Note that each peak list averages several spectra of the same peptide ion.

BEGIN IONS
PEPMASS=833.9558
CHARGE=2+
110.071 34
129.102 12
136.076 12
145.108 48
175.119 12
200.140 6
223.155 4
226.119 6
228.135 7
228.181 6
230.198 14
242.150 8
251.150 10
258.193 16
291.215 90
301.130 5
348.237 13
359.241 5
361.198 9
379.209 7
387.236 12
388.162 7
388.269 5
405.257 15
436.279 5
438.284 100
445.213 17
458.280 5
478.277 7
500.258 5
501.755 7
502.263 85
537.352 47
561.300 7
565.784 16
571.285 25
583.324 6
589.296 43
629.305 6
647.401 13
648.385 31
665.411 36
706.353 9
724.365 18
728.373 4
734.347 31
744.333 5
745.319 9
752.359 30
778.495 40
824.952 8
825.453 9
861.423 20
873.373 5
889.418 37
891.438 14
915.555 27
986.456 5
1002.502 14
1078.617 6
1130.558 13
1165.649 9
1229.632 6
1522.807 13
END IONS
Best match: (itraq4)-LEDSYHLQVFK(itraq4)
Estimated confidence: 99%
Next best: none in contention
Mods: an iTRAQ 4-plex tag on the N-terminus and an iTRAQ 4-plex tag on K11 | Elemental formula: C72[13C]6H119N17[15N]2O21 | Theoretical neutral mass: 1665.8970 Da | Share of listed intensity explained: 86% | Backbone bonds with an ion: 10 of 10 | Order not fixed by the main ion series: none
Fragment ions: 438.284: y2+, 291.215: y1+, 502.263: b3+, 145.108: intact tag, 537.352: y3+, 589.296: b4+, 778.495: y5+, 889.418: b6+, 665.411: y4+, 110.071: imm H, 734.347: b5-H2O+, 648.385: y4-NH3+, 752.359: b5+, 915.555: y6+, 571.285: b4-H2O+, 861.423: a6+, 724.365: a5+, 445.213: b6++, 565.784: b8++, 258.193: b1+, 1002.502: b7+, 230.198: a1+, 1130.558: b8+, 647.401: y4-H2O+, 136.076: imm Y, 387.236: b2+, 251.150: int. HL, 1165.649: y8+, 825.453: parent-H2O++ isotope, 242.150: int. LQ, 824.952: parent-H2O++, 379.209: int. HLQ, 388.162: int. SYH, 228.135: int. QV, 561.300: a4+, 501.755: b7++, 478.277: int. HLQV, 200.140: int. QV-CO, 1078.617: y7+, 583.324: y8++, 1229.632: b9+, 301.130: int. YH, 359.241: a2+, 458.280: y6++, 223.155: int. HL-CO

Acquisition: Species sampled: Plasmodium falciparum. Fragmentation by HCD.